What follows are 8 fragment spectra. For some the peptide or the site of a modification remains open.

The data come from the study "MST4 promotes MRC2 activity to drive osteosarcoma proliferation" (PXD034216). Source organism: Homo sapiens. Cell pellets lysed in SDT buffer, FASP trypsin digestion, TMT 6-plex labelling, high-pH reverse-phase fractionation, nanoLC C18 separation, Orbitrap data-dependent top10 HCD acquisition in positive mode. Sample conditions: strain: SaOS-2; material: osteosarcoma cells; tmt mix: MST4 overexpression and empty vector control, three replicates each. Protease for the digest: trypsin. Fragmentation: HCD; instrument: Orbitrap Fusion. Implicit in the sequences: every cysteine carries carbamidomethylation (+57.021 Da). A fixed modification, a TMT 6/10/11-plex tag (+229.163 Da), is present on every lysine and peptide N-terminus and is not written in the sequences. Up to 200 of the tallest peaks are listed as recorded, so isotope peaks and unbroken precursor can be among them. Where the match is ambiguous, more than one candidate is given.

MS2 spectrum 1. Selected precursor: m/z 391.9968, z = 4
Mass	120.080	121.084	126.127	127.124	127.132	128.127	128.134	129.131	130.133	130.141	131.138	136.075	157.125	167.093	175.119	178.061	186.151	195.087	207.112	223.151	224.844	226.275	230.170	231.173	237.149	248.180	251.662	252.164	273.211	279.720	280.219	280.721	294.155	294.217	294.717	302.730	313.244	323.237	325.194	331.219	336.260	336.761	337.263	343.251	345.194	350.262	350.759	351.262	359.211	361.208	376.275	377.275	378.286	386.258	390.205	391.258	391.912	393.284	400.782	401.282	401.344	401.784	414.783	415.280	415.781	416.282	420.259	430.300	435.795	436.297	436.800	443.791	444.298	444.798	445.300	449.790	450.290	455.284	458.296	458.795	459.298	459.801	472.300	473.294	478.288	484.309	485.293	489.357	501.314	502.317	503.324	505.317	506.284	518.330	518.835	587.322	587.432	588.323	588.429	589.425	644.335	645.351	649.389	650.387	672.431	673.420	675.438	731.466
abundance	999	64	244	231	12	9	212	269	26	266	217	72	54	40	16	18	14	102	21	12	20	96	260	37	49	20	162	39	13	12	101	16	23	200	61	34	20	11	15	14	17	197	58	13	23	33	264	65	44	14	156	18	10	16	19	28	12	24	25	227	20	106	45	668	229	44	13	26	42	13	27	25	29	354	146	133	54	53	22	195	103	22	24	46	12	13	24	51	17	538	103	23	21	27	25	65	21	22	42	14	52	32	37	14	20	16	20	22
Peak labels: y1 376.275 | y2^2 223.151 | y3 502.317 | y3^2 251.662 | y4 649.389 | y4^2 325.194 | b1 587.432 | b1^2 294.217 | b2^2 350.759 | b3^2 415.280 | b4^2 458.795 | y3-H2O 484.309 | y3-NH3 485.293 | b4-H2O^2 449.790 | immonium F 120.080 | cleaved tag 230.170 | reporter ion 126.127 | reporter ion 127.124 | reporter ion 127.132 | reporter ion 128.127 | reporter ion 128.134 | reporter ion 129.131 | reporter ion 130.133 | reporter ion 130.141 | reporter ion 131.138 | immonium F iso1 121.084 | cleaved tag iso1 231.173 | y3^2 iso1 252.164 | b1^2 iso1 294.717 | b2^2 iso1 351.262 | y1 iso1 377.275 | b3^2 iso1 415.781 | b3^2 iso2 416.282 | b4-H2O^2 iso1 450.290 | b4^2 iso1 459.298 | b4^2 iso2 459.801 | y3 iso1 503.324 | y4 iso1 650.387
Call: KIESFGS(-h2o)K, probable, 90%
Theoretical neutral mass: 1563.9593 Da
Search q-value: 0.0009
Species: Homo sapiens

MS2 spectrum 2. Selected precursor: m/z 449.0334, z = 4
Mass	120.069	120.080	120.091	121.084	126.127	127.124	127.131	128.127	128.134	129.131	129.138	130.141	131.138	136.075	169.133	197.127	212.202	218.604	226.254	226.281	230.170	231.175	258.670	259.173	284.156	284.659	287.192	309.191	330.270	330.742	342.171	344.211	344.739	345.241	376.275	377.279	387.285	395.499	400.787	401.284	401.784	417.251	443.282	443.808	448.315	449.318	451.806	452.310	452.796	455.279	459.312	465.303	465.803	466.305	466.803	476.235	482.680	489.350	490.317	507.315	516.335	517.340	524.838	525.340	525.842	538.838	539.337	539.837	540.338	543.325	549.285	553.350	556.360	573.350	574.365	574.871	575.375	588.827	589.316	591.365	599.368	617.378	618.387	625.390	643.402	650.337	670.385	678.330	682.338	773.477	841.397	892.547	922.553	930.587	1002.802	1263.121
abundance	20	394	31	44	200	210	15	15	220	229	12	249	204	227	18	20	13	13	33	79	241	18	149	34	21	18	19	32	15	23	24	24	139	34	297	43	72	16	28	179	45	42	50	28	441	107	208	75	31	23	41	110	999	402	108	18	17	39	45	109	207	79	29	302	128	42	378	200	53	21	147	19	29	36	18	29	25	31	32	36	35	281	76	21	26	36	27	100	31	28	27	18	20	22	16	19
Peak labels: y1 376.275 | y2 459.312 | y3 516.335 | y3^2 258.670 | y4 617.378 | y4^2 309.191 | b2^2 344.739 | b3^2 401.284 | b4 930.587 | b4^2 465.803 | b5^2 539.337 | y4-H2O 599.368 | immonium F 120.080 | cleaved tag 230.170 | reporter ion 126.127 | reporter ion 127.124 | reporter ion 127.131 | reporter ion 128.127 | reporter ion 128.134 | reporter ion 129.131 | reporter ion 129.138 | reporter ion 130.141 | reporter ion 131.138 | immonium F iso1 121.084 | cleaved tag iso1 231.175 | y3^2 iso1 259.173 | b2^2 iso1 345.241 | y1 iso1 377.279 | b3^2 iso1 401.784 | b4^2 iso1 466.305 | b4^2 iso2 466.803 | y3 iso1 517.340 | b5^2 iso1 539.837 | b5^2 iso2 540.338 | y4 iso1 618.387
Call: TKIEFVTGT(-h2o)K, probable, 90%
Theoretical neutral mass: 1792.1067 Da
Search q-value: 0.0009
Species: Homo sapiens

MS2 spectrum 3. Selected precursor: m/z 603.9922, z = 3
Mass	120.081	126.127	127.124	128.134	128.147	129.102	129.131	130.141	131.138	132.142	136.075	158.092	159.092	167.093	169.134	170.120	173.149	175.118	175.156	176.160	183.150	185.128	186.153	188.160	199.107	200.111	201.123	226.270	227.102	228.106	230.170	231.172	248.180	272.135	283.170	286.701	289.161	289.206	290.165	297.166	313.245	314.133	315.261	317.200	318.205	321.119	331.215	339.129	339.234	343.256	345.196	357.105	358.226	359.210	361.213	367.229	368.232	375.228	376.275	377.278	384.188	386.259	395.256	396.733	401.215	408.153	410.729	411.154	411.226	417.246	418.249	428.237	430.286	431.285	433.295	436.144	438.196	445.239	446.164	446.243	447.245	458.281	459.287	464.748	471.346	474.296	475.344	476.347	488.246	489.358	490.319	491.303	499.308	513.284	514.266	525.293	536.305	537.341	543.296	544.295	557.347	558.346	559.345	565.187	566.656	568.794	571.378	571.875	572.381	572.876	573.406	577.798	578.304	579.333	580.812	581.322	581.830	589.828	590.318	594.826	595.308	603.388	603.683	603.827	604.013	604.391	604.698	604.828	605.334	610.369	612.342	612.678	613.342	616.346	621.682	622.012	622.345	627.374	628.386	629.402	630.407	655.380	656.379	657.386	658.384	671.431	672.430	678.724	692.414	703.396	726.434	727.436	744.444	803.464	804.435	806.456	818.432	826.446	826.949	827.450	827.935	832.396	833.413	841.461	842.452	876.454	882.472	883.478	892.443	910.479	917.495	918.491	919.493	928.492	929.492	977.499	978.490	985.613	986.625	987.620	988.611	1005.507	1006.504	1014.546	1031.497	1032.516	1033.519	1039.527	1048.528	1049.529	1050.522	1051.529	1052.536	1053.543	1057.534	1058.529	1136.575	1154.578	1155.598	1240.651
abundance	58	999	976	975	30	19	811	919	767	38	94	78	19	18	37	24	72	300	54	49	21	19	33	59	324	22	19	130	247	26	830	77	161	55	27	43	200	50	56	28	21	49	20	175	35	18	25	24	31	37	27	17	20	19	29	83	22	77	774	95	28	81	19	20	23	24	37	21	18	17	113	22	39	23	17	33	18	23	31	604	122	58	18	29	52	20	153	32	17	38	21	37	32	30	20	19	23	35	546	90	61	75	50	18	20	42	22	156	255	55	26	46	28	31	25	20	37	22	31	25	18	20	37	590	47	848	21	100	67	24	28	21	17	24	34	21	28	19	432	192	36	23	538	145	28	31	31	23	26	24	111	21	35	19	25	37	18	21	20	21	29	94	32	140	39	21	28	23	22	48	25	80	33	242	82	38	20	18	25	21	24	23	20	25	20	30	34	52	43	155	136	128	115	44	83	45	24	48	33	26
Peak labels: y1 376.275 | y2 475.344 | y3^2 286.701 | y5 744.444 | y6 841.461 | y7 928.492 | y7^2 464.748 | y8 1057.534 | y9 1154.578 | y9^2 577.798 | b1 317.200 | b2 446.243 | b3 543.296 | b4 656.379 | b6 882.472 | y5-H2O 726.434 | y7-H2O 910.479 | y8-H2O 1039.527 | y9-H2O 1136.575 | y9-H2O^2 568.794 | b2-H2O 428.237 | a1 289.206 | a2 418.249 | a4 628.386 | PES internal 314.133 | SN(-nh3)DG internal 357.105 | cleaved tag 230.170 | reporter ion 126.127 | reporter ion 127.124 | reporter ion 128.134 | reporter ion 129.131 | reporter ion 130.141 | reporter ion 131.138 | reporter ion iso1 132.142 | cleaved tag iso1 231.172 | b1 iso1 318.205 | y1 iso1 377.278 | b2 iso1 447.245 | y2 iso1 476.347 | b3 iso1 544.295 | y9^2 iso1 578.304 | b4 iso1 657.386 | b4 iso2 658.384 | y5-H2O iso1 727.436 | b6 iso1 883.478 | y7 iso1 929.492 | y8 iso1 1058.529
Call: SEPIPESN(-nh3)DGPVK, likely, 75%

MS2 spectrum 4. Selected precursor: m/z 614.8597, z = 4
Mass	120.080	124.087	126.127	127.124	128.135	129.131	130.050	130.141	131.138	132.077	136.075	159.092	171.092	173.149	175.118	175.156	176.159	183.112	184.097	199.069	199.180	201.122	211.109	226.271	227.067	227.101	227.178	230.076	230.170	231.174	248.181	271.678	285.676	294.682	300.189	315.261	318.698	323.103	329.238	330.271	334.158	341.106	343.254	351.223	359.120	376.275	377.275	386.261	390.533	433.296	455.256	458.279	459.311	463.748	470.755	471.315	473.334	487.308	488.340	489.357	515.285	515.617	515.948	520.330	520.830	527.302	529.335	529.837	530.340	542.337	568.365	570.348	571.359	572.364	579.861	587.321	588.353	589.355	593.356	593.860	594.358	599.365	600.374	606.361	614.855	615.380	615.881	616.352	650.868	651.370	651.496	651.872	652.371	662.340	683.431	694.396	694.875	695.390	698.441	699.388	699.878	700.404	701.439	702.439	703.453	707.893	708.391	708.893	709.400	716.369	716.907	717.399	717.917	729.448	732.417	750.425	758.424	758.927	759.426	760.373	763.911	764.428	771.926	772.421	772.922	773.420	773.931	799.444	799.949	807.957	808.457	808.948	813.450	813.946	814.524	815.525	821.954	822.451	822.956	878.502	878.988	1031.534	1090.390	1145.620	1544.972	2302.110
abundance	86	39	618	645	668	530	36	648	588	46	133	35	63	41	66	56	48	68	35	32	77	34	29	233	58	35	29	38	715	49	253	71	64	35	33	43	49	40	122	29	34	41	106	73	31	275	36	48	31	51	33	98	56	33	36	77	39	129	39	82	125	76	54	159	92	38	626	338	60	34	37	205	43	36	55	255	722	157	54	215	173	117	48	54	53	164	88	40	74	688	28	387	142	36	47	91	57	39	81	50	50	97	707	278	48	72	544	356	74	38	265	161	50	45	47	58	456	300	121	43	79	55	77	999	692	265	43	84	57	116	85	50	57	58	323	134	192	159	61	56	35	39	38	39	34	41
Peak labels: y1 376.275 | y2 459.311 | y3 588.353 | y3^2 294.682 | y4 701.439 | y4^2 351.223 | y5 814.524 | b1 329.238 | b2 458.279 | b3 587.321 | b4 700.404 | b5^2 529.335 | b6^2 593.860 | b7^2 651.370 | b8^2 708.391 | b9^2 772.421 | b10^2 821.954 | b11^2 878.502 | y3-H2O 570.348 | y3-H2O^2 285.676 | y4-H2O 683.431 | b5-H2O^2 520.330 | b8-H2O^2 699.388 | b8-NH3^2 699.878 | b9-NH3^2 763.911 | b10-NH3^2 813.450 | precursor^4 614.855 | DN internal 230.076 | EDN-H2O internal 341.106 | EDN internal 359.120 | KE internal 487.308 | cleaved tag 230.170 | reporter ion 126.127 | reporter ion 127.124 | reporter ion 128.135 | reporter ion 129.131 | reporter ion 130.141 | reporter ion 131.138 | cleaved tag iso1 231.174 | y1 iso1 377.275 | b5-H2O^2 iso1 520.830 | b5^2 iso1 529.837 | b5^2 iso2 530.340 | y3 iso1 589.355 | b6^2 iso1 594.358 | b7^2 iso1 651.872 | b7^2 iso2 652.371 | y4 iso1 702.439 | b8^2 iso1 708.893 | b8^2 iso2 709.400 | b9^2 iso1 772.922 | b9^2 iso2 773.420 | b10-NH3^2 iso1 813.946 | y5 iso1 815.525 | b10^2 iso1 822.451 | b10^2 iso2 822.956
Call: VEELKEDNQVLLET(-h2o)K, probable, 85%; else VEELKEDNQVLLE(-h2o)TK, unlikely, 5%
The site of the modification is ambiguous.
Theoretical neutral mass: 2455.4142 Da
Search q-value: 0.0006
Species: Homo sapiens

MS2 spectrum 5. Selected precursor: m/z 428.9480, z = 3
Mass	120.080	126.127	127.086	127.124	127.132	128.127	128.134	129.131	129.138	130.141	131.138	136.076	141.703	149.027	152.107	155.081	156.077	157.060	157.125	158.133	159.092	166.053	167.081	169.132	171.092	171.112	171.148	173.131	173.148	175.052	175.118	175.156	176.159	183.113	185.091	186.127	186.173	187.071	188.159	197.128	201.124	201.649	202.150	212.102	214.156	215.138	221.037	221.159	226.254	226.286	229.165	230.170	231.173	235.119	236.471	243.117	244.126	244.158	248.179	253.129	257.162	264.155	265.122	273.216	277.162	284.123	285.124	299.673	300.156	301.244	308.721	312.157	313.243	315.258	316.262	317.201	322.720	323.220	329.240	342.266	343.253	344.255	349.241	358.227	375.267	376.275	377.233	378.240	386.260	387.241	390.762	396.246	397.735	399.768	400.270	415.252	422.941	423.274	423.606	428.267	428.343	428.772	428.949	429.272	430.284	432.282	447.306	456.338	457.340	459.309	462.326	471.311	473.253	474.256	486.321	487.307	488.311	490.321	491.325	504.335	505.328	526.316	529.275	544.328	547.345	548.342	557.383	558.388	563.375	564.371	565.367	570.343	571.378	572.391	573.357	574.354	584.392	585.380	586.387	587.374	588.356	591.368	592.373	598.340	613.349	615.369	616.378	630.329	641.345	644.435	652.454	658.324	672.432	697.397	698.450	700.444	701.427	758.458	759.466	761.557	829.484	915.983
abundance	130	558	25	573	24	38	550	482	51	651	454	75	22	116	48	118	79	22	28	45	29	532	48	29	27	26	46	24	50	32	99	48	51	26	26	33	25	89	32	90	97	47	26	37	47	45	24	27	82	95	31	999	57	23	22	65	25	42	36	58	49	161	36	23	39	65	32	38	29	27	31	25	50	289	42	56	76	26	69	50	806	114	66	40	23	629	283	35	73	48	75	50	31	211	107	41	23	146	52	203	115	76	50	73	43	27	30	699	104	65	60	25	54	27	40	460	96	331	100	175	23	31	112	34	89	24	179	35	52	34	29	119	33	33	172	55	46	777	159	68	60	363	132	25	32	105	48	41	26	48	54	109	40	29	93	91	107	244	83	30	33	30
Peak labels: y1 376.275 | y2 487.307 | y2^2 244.158 | y3 588.356 | y5^2 415.252 | b1 343.253 | b2 456.338 | b3 584.392 | y3-H2O 570.343 | a1 315.258 | precursor-H2O^3 422.941 | precursor-NH3^3 423.274 | precursor^3 428.949 | cleaved tag 230.170 | reporter ion 126.127 | reporter ion 127.124 | reporter ion 127.132 | reporter ion 128.127 | reporter ion 128.134 | reporter ion 129.131 | reporter ion 129.138 | reporter ion 130.141 | reporter ion 131.138 | cleaved tag iso1 231.173 | a1 iso1 316.262 | b1 iso1 344.255 | precursor-NH3^3 iso1 423.606 | b2 iso1 457.340 | y2 iso1 488.311
Call: LLQLTE(-h2o)K, likely, 75%; else LLQLT(-h2o)EK, unlikely, 10%
The site of the modification is ambiguous.

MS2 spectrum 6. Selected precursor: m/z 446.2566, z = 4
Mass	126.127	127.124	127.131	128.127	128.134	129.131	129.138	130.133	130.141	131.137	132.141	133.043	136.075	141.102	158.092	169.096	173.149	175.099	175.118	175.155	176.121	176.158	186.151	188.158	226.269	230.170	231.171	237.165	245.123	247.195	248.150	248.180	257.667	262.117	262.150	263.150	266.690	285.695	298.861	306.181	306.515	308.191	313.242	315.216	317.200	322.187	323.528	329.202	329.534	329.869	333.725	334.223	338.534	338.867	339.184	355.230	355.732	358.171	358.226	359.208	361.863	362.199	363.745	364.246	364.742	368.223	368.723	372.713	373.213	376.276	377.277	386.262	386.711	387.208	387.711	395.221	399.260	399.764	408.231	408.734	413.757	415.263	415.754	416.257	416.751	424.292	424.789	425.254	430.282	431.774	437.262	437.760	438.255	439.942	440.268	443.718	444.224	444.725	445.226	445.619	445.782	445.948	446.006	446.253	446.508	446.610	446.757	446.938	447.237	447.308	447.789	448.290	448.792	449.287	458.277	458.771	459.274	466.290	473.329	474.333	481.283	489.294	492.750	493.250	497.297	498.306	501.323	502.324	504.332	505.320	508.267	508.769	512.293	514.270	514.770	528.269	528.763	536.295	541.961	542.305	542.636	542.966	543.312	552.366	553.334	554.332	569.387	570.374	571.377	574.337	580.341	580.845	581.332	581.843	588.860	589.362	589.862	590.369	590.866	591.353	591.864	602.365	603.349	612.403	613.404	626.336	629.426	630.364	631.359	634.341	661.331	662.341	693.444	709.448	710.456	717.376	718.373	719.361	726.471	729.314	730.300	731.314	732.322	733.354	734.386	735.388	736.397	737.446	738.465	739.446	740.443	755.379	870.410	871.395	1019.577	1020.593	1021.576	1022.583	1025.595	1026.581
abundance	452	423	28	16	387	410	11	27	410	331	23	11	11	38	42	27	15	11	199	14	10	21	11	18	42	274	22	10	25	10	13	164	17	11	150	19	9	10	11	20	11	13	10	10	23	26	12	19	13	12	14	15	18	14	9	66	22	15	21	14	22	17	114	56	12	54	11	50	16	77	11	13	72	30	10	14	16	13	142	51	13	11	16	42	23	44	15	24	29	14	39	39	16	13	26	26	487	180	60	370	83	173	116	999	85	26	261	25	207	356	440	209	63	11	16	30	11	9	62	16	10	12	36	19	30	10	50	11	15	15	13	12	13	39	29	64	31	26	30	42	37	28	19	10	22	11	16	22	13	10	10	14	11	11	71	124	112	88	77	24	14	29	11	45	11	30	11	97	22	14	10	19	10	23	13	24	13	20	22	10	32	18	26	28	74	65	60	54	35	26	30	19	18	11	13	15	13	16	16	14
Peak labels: y1 175.118 | y2^2 266.690 | y3 629.426 | y3^2 315.216 | y4 726.471 | y4^2 363.745 | y5^2 399.260 | y6^3 298.861 | y9^2 634.341 | b1 358.226 | b2^2 257.667 | b3^2 322.187 | b4^2 386.711 | b5^2 444.224 | b6^2 492.750 | b7^2 528.269 | b10^3 536.295 | y1-NH3 158.092 | y3-NH3 612.403 | y4-NH3 709.448 | y4-NH3^2 355.230 | b2-NH3 497.297 | b3-NH3 626.336 | b4-NH3 755.379 | b5-NH3 870.410 | precursor^4 446.006 | PPK internal 552.366 | cleaved tag 230.170 | reporter ion 126.127 | reporter ion 127.124 | reporter ion 127.131 | reporter ion 128.127 | reporter ion 128.134 | reporter ion 129.131 | reporter ion 129.138 | reporter ion 130.133 | reporter ion 130.141 | reporter ion 131.137 | reporter ion iso1 132.141 | y1 iso1 176.121 | cleaved tag iso1 231.171 | y4-NH3^2 iso1 355.732 | y4^2 iso1 364.246 | y5^2 iso1 399.764 | b5^2 iso1 444.725 | b5^2 iso2 445.226 | precursor^4 iso1 446.253 | precursor^4 iso2 446.508 | b6^2 iso1 493.250 | y3-NH3 iso1 613.404 | y4-NH3 iso1 710.456
Call: QREEDPAPPKR with an M+1 precursor, confident, 99%
Theoretical neutral mass: 1779.9997 Da
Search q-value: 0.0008
Species: Homo sapiens

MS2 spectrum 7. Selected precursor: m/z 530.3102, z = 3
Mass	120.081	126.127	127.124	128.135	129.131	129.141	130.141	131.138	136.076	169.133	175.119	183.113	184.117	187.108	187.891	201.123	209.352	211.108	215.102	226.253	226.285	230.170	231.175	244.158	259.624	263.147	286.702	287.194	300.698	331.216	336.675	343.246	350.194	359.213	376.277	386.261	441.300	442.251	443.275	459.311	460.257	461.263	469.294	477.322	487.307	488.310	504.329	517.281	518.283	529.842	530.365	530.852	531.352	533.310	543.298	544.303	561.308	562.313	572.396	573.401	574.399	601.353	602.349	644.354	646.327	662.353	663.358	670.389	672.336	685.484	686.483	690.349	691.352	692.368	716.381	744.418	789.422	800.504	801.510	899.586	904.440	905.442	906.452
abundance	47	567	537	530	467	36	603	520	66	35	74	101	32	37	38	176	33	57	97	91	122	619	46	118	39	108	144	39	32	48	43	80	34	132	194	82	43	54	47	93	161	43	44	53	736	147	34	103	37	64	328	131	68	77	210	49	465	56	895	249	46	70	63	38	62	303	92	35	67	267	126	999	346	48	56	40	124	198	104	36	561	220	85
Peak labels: y1 376.277 | y2 459.311 | y3 572.396 | y3^2 286.702 | y4 685.484 | y4^2 343.246 | y5 800.504 | y6 899.586 | b1 359.213 | b2 460.257 | b3 561.308 | b4 690.349 | b5 789.422 | b6 904.440 | y2-H2O 441.300 | b2-H2O 442.251 | b3-H2O 543.298 | b4-H2O 672.336 | a1 331.216 | a3 533.310 | a4 662.353 | VD-CO internal 187.108 | VD internal 215.102 | cleaved tag 230.170 | reporter ion 126.127 | reporter ion 127.124 | reporter ion 128.135 | reporter ion 129.131 | reporter ion 129.141 | reporter ion 130.141 | reporter ion 131.138 | cleaved tag iso1 231.175 | b2 iso1 461.263 | b3-H2O iso1 544.303 | b3 iso1 562.313 | y3 iso1 573.401 | a4 iso1 663.358 | y4 iso1 686.483 | b4 iso1 691.352 | y5 iso1 801.510 | b6 iso1 905.442 | b6 iso2 906.452
Call: ETTEVDLLT(-h2o)K, probable, 90%
Theoretical neutral mass: 1587.9125 Da
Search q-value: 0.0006
Species: Homo sapiens

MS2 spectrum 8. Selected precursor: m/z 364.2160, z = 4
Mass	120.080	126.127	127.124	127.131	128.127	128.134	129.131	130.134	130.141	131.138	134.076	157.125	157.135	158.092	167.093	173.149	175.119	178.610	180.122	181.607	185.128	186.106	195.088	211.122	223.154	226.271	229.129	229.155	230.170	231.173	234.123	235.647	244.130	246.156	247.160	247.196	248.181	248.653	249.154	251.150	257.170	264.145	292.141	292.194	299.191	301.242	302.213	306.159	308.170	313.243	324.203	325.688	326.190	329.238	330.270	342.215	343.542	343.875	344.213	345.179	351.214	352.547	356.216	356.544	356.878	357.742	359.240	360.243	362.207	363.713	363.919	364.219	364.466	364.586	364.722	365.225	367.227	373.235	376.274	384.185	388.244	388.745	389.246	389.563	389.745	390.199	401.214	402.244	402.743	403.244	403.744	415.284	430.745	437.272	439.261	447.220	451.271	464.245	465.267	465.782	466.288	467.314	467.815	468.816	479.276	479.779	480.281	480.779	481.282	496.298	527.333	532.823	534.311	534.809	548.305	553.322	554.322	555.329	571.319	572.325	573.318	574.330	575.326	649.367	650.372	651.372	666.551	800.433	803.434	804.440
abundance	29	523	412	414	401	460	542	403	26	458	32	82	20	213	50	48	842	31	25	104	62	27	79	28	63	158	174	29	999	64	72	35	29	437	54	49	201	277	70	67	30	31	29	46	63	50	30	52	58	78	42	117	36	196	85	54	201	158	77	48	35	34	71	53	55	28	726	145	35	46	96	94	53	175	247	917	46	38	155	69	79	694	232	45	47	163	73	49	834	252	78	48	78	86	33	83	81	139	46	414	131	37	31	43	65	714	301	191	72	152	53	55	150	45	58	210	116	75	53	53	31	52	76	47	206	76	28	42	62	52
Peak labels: y1 175.119 | y2 246.156 | y3 359.240 | y3^2 180.122 | y4 496.298 | y4^2 248.653 | y5 553.322 | y6 650.372 | y6^2 325.688 | y8^2 532.823 | b1 390.199 | b2 447.220 | b3^2 402.743 | b4^2 451.271 | b5^2 479.779 | b6^2 548.305 | y1-NH3 158.092 | y2-NH3 229.129 | y3-NH3 342.215 | y4-NH3 479.276 | a1 362.207 | LA-CO internal 157.135 | GH-CO internal 167.093 | LA internal 185.128 | GH internal 195.088 | HL-CO internal 223.154 | HL internal 251.150 | PGH internal 292.141 | GHL internal 308.170 | GK internal 415.284 | cleaved tag 230.170 | reporter ion 126.127 | reporter ion 127.124 | reporter ion 127.131 | reporter ion 128.127 | reporter ion 128.134 | reporter ion 129.131 | reporter ion 130.134 | reporter ion 130.141 | reporter ion 131.138 | cleaved tag iso1 231.173 | y2 iso1 247.160 | y4^2 iso1 249.154 | y6^2 iso1 326.190 | y3 iso1 360.243 | b3^2 iso1 403.244 | b3^2 iso2 403.744 | b5^2 iso1 480.281 | b5^2 iso2 480.779 | b5^2 iso3 481.282 | y5 iso1 554.322 | y5 iso2 555.329 | y6 iso1 651.372
Call: CGKPGHLAR, confident, 99%
Theoretical neutral mass: 1452.8389 Da
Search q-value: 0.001
Species: Homo sapiens